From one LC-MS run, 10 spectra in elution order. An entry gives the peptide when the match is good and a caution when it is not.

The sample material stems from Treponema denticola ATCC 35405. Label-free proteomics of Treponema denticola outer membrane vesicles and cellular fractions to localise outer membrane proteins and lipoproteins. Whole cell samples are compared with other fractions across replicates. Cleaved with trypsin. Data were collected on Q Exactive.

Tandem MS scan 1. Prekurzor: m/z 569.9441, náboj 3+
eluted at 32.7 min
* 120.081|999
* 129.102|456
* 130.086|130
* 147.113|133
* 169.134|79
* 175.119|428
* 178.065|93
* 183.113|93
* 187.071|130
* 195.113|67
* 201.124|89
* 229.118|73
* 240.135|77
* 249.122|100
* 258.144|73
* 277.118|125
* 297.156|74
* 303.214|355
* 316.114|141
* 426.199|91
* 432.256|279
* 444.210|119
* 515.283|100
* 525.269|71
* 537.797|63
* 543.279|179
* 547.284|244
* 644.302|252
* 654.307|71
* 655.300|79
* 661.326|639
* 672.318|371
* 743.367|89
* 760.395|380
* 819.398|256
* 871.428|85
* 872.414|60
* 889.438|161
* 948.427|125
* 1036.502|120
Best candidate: KGEEVEFEVNDEKR [high]
Chemical formula: C72H114N20O28
Calculated monoisotopic mass: 1706.8111 Da
Matched intensity: 82%
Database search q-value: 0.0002
Organism: Treponema denticola
Marked peaks: 120.08 -> immonium F, 661.33 -> y5, 175.12 -> y1, 760.40 -> y6, 672.32 -> b6, 303.21 -> y2, 432.26 -> y3, 644.30 -> y5-NH3, 547.28 -> y4, 543.28 -> b5, 889.44 -> y7, 316.11 -> internal GEE, 187.07 -> internal GE, 277.12 -> internal EF, 948.43 -> b8, 1036.50 -> y8, 444.21 -> b4, 515.28 -> a5, 249.12 -> internal EF-CO, 426.20 -> b4-H2O, 743.37 -> y6-NH3, 201.12 -> internal EV-CO, 871.43 -> y7-H2O, 655.30 -> b6-NH3, 240.14 -> internal EK-H2O, 297.16 -> b3-H2O, 229.12 -> internal EV, 258.14 -> internal EK, 654.31 -> b6-H2O, 525.27 -> b5-H2O, 872.41 -> y7-NH3

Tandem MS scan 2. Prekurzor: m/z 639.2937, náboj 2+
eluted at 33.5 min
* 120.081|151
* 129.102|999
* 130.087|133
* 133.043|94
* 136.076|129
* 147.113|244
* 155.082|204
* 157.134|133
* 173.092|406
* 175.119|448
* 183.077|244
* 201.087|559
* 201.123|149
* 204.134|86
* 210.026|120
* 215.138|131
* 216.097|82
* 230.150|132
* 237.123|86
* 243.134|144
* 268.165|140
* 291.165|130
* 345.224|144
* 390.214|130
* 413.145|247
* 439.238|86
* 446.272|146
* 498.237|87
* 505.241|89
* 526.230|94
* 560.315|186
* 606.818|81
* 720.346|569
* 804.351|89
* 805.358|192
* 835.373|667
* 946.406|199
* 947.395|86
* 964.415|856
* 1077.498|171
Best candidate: EAIEDC(+57.02)NTGIR [high]
Chemical formula: C50H84N16O21S
Calculated monoisotopic mass: 1276.5718 Da
Matched intensity: 57%
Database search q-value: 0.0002
Organism: Treponema denticola
Marked peaks: 964.42 -> y8, 835.37 -> y7, 720.35 -> y6, 201.09 -> b2, 175.12 -> y1, 173.09 -> a2, 183.08 -> b2-H2O, 946.41 -> y8-H2O, 560.32 -> y5, 1077.50 -> y9, 446.27 -> y4, 243.13 -> internal IE, 345.22 -> y3, 215.14 -> internal IE-CO, 133.04 -> immonium C(cam), 947.40 -> y8-NH3, 216.10 -> internal NT

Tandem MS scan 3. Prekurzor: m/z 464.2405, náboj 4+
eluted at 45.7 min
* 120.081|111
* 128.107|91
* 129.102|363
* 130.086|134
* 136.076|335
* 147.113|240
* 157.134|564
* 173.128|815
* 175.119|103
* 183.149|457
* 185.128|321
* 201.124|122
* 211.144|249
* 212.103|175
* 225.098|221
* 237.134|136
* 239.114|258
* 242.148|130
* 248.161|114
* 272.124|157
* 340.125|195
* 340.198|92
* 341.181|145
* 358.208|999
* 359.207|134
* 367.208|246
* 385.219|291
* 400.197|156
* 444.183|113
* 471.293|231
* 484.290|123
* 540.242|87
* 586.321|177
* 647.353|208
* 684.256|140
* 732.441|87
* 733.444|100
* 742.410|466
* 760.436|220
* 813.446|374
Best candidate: SLSHDSQEPLLYVHTK [high]
Chemical formula: C82H128N22O27
Calculated monoisotopic mass: 1852.9319 Da
Matched intensity: 38%
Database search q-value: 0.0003
Organism: Treponema denticola
Marked peaks: 173.13 -> a2, 129.10 -> y1-H2O, 136.08 -> immonium Y, 385.22 -> y3, 367.21 -> y9^3, 147.11 -> y1, 760.44 -> y6, 647.35 -> y5, 340.13 -> internal SHD, 400.20 -> internal YVH, 130.09 -> y1-NH3, 484.29 -> y4, 201.12 -> b2, 248.16 -> y2, 540.24 -> b5
Apparently also in the isolation window: IAGVDLPNK (2+), giving 185.13 -> b2, 242.15 -> b3, 358.21 -> y3, 471.29 -> y4, 586.32 -> y5, 742.41 -> y7, 813.45 -> y8

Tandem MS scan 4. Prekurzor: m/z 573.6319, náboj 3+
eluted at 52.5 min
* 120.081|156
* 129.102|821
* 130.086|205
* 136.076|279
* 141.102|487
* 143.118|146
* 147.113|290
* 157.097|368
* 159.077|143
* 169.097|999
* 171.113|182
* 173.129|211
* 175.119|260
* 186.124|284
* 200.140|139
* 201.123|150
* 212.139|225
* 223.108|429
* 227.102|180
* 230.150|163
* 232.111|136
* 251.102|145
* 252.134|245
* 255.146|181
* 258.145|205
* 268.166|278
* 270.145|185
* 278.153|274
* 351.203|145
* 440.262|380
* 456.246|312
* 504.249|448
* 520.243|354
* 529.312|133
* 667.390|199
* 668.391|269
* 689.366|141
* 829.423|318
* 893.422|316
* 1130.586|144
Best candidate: VGTPAVTSLGM(+15.99)GKPEMK [fairly high]
Chemical formula: C73H127N19O24S2
Calculated monoisotopic mass: 1717.8743 Da
Matched intensity: 43%
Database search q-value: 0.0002
Organism: Treponema denticola
Marked peaks: 129.10 -> a2, 504.25 -> y4, 157.10 -> b2, 829.42 -> y8-CH4SO, 893.42 -> y8, 456.25 -> internal PAVTS, 147.11 -> y1, 268.17 -> internal PAV, 278.15 -> y2, 252.13 -> internal TPA-H2O, 130.09 -> y1-NH3, 258.15 -> b3, 270.15 -> internal TPA, 230.15 -> a3, 1130.59 -> y11-CH4SO, 689.37 -> y6

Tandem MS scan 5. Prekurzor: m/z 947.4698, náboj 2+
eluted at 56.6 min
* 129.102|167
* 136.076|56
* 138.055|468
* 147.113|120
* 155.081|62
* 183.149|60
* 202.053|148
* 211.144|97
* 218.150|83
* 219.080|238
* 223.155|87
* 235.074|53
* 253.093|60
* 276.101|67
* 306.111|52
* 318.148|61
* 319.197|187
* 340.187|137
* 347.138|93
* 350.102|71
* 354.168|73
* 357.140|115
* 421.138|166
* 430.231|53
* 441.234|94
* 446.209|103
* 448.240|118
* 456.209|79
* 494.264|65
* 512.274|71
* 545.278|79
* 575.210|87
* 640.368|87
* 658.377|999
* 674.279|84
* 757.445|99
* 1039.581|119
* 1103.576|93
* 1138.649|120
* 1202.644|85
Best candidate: AM(+15.99)SDATVVAM(+15.99)QVPLETAK [high]
Chemical formula: C79H136N20O29S2
Calculated monoisotopic mass: 1892.9224 Da
Matched intensity: 78%
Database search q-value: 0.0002
Organism: Treponema denticola
Marked peaks: 658.38 -> y6, 219.08 -> b2, 319.20 -> y3, 129.10 -> y1-H2O, 421.14 -> b4, 340.19 -> internal PLE, 147.11 -> y1, 1138.65 -> y11-CH4SO, 1039.58 -> y10-CH4SO, 448.24 -> y4, 357.14 -> b4-CH4SO, 446.21 -> internal VAM(+15.99)Q, 757.45 -> y7, 211.14 -> internal PL, 441.23 -> internal PLET, 1103.58 -> y10, 347.14 -> internal AM(+15.99)Q, 640.37 -> y6-H2O, 575.21 -> b6-H2O, 1202.64 -> y11, 674.28 -> b7-H2O, 218.15 -> y2, 512.27 -> internal PLETA, 350.10 -> internal M(+15.99)SD, 276.10 -> internal M(+15.99)Q, 155.08 -> b2-CH4SO, 318.15 -> internal VAM(+15.99), 183.15 -> internal PL-CO, 430.23 -> y4-H2O, 235.07 -> internal M(+15.99)S, 306.11 -> b3

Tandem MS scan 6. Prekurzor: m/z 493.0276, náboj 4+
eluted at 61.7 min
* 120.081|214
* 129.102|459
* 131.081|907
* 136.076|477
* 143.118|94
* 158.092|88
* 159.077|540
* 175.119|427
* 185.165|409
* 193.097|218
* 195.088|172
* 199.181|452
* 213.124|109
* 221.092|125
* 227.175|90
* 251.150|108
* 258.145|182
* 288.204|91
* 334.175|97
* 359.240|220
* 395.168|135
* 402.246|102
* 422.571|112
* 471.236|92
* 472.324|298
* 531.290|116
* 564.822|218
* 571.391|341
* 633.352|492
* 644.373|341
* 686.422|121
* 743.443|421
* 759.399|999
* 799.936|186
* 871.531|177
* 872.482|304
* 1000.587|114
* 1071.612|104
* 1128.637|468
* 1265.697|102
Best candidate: SAVIGYIHGAEKGDVIALR [high]
Chemical formula: C88H145N25O26
Calculated monoisotopic mass: 1968.0793 Da
Matched intensity: 66%
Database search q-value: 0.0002
Organism: Treponema denticola
Marked peaks: 131.08 -> a2, 159.08 -> b2, 633.35 -> y12^2, 136.08 -> immonium Y, 1128.64 -> y11, 175.12 -> y1, 743.44 -> y7, 571.39 -> y5, 472.32 -> y4, 359.24 -> y3, 193.10 -> internal GY-CO, 564.82 -> y11^2, 799.94 -> y15^2, 258.15 -> b3, 871.53 -> y8, 195.09 -> internal HG, 395.17 -> internal HGAE, 221.09 -> internal GY, 686.42 -> y6, 1000.59 -> y9, 422.57 -> y12^3, 251.15 -> internal IH, 1071.61 -> y10, 1265.70 -> y12, 334.18 -> internal IGY, 471.24 -> internal GYIH, 288.20 -> y2, 158.09 -> y1-NH3
Apparently also in the isolation window: IIDLENIR (2+), giving 227.18 -> b2, 402.25 -> y3, 531.29 -> y4, 644.37 -> y5, 759.40 -> y6, 872.48 -> y7

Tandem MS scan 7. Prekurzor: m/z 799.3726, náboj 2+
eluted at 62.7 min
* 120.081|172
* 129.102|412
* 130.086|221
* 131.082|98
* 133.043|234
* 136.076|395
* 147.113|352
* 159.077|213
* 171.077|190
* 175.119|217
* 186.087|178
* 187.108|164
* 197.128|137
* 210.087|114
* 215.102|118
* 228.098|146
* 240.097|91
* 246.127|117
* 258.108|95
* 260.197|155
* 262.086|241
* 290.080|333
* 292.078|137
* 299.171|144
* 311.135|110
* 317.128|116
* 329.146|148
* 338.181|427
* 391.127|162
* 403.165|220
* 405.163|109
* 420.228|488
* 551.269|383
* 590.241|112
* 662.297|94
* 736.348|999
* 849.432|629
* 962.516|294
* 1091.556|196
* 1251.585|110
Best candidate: ASSTC(+57.02)EIIGQMC(+57.02)LK [high]
Chemical formula: C64H112N18O23S3
Calculated monoisotopic mass: 1596.7310 Da
Matched intensity: 73%
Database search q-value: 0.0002
Organism: Treponema denticola
Marked peaks: 736.35 -> y6, 849.43 -> y7, 420.23 -> y3, 129.10 -> y1-H2O, 551.27 -> y4, 147.11 -> y1, 290.08 -> internal C(+57.02)E, 962.52 -> y8, 262.09 -> internal TC(+57.02), 133.04 -> immonium C(cam), 130.09 -> y1-NH3, 403.17 -> internal C(+57.02)EI, 159.08 -> b2, 1091.56 -> y9, 186.09 -> internal GQ, 391.13 -> internal TC(+57.02)E, 260.20 -> y2, 329.15 -> b4-H2O, 228.10 -> b3-H2O, 299.17 -> internal IGQ, 292.08 -> internal MC(+57.02), 317.13 -> internal GQM, 1251.59 -> y10, 405.16 -> internal MC(+57.02)L, 131.08 -> a2, 662.30 -> y5-NH3

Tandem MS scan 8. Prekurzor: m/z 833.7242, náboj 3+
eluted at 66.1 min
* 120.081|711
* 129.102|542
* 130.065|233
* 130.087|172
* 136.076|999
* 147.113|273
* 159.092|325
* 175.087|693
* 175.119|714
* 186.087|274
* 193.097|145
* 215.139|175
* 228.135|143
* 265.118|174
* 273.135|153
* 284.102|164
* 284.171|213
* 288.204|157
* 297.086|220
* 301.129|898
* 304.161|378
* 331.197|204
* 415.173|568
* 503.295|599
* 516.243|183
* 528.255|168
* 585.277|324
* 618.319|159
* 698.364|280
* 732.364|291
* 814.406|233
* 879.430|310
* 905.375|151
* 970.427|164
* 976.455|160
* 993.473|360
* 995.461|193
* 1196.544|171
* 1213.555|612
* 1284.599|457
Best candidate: YHQEANGGIFVDIINDDAHDAGK [low]
Marked peaks: 136.08 -> immonium Y, 301.13 -> b2, 120.08 -> immonium F, 129.10 -> y1-H2O, 147.11 -> y1, 130.09 -> y1-NH3, 970.43 -> b9, 273.14 -> a2, 228.14 -> internal GGI

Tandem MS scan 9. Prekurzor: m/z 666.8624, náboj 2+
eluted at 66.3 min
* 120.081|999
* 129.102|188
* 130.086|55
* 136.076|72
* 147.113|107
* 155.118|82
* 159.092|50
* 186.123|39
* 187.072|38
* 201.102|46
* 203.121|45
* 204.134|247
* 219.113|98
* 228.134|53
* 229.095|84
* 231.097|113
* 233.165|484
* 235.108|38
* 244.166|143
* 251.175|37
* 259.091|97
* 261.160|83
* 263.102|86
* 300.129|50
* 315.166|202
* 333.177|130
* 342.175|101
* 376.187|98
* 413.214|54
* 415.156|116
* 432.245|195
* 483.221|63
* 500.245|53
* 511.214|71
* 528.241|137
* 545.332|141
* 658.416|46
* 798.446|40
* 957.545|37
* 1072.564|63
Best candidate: LFDANNIIVEGK [high]
Chemical formula: C60H97N15O19
Calculated monoisotopic mass: 1331.7085 Da
Matched intensity: 77%
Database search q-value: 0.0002
Organism: Treponema denticola
Marked peaks: 120.08 -> immonium F, 233.17 -> a2, 204.13 -> y2, 315.17 -> y3-H2O, 432.25 -> y4, 129.10 -> y1-H2O, 545.33 -> y5, 333.18 -> y3, 415.16 -> internal DANN, 147.11 -> y1, 342.18 -> internal NNI, 376.19 -> b3, 263.10 -> internal FD, 229.10 -> internal NN, 261.16 -> b2, 1072.56 -> y10, 130.09 -> y1-NH3, 413.21 -> internal ANNI, 228.13 -> internal NI, 300.13 -> internal ANN, 658.42 -> y6, 186.12 -> y2-H2O, 187.07 -> internal DA, 235.11 -> internal FD-CO, 957.55 -> y9

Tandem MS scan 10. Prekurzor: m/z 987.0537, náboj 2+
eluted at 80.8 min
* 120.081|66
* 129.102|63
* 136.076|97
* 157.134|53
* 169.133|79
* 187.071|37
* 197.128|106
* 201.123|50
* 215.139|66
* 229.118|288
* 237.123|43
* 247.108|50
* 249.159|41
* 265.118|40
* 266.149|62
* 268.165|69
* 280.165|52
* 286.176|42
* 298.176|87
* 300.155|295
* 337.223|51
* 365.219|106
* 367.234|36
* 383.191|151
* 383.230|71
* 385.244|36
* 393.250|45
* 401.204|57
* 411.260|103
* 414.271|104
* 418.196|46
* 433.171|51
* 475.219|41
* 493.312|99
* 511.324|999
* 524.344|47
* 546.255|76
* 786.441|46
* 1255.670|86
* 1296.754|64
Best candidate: IDAITYPVTLIFDPPAVK [medium]; IDATIYPVTLIFDPPAVK [very low]
Two adjacent residues could be the other way round.
Marked peaks (best match): 511.32 -> y5, 300.16 -> b3, 229.12 -> b2, 197.13 -> internal PV, 365.22 -> internal PPAV, 414.27 -> y4, 411.26 -> internal PVTL, 136.08 -> immonium Y, 298.18 -> internal PVT, 169.13 -> internal PV-CO, 268.17 -> internal PAV, 120.08 -> immonium F, 215.14 -> internal IT, 1296.75 -> y12, 129.10 -> y1-H2O, 266.15 -> internal PPA, 401.20 -> internal DAIT, 280.17 -> internal PVT-H2O, 201.12 -> a2, 247.11 -> internal TY-H2O, 524.34 -> internal PVTLI, 237.12 -> internal TY-CO, 286.18 -> internal AIT, 265.12 -> internal TY, 187.07 -> internal DA